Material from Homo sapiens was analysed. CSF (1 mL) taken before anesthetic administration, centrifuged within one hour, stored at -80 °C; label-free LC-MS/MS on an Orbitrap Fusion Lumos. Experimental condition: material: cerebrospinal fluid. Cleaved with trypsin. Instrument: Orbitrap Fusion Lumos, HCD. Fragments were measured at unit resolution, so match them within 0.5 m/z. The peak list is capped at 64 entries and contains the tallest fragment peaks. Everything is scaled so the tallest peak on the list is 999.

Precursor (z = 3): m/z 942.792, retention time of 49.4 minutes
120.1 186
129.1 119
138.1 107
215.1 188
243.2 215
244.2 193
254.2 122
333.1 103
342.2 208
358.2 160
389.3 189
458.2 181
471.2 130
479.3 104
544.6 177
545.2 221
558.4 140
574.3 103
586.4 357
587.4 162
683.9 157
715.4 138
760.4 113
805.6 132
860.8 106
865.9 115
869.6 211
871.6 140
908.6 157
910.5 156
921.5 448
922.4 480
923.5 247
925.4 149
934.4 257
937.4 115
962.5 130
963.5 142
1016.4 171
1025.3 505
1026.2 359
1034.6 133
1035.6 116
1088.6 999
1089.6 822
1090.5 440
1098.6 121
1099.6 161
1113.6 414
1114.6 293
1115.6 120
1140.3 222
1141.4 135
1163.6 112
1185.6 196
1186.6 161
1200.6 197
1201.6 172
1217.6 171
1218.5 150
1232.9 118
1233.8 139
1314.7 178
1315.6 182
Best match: VDFGQTEPHTVLFHEPGSSSVWVGGR as its M+1 isotope
Confidence in the match: moderate
Not ruled out: VDFGQ[Deamidated]TEPHTVLFHEPGSSSVWVGGR, very weak
Source protein: Semaphorin-7A (SEMA7A, O75326); Residues: 67-92; Species: Homo sapiens; Observed mass: 2825.354 Da (M+1 peak)
Fragment annotation, assuming the first: [(120.1, "Imm-F"), (215.1, "b2"), (574.3, "y5"), (760.4, "y7"), (869.6, "b15++"), (934.4, "y9"), (1025.3, "y19++"), (1088.6, "y11"), (1140.3, "y21++"), (1200.6, "y12-NH3"), (1201.6, "y12-NH3 13C"), (1217.6, "y12"), (1218.5, "y12 13C"), (1232.9, "y23++")]